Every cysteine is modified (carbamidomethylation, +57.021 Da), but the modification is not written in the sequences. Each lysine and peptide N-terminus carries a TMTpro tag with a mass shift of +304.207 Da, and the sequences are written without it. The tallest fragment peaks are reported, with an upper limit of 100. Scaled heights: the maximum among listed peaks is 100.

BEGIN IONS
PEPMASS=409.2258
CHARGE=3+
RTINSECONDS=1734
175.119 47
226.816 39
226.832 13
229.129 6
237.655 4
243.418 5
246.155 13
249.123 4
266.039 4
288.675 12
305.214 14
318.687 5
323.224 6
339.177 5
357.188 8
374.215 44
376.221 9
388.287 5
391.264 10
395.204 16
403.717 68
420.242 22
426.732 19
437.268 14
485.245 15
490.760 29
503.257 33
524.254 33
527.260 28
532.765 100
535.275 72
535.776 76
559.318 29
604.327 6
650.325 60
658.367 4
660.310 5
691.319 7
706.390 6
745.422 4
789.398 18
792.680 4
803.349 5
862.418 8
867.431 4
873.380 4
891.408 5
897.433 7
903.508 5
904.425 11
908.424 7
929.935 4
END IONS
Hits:
* DRFEQAR (very strong)
Modifications: only the fixed ones; Precursor error: +1.6 ppm; Intensity explained: 47%; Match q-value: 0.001; Source protein: Uncharacterized protein (Bd2187, Q6ML35); Residues: 57-63; Precursor neutral mass: 1224.656 Da; Residues whose order the peaks leave open: none
Peak labels:
y1: 175.119
y2-NH3: 229.129
y2: 246.155
b2 2+: 288.675
tag ion: 305.214
y3-NH3: 357.188
y3: 374.215
y6-NH3 2+: 395.204
y6 2+: 403.717
b1: 420.242
b4 2+: 426.732
y4-H2O: 485.245
b5 2+: 490.760
y4: 503.257
b2-NH3: 559.318
y5: 650.325
b3-NH3: 706.390
y6-NH3: 789.398

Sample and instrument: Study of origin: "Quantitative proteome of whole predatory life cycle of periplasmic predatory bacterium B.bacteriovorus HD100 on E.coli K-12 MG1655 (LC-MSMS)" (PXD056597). The analysed material came from Bdellovibrio bacteriovorus HD100. Sample conditions: strain: HD100 and K-12 MG1655; material: cell pellet; genotype: wild type; medium: Ca/HEPES buffer. Protease for the digest: trypsin. For these measurements the instrument was Orbitrap Fusion Lumos.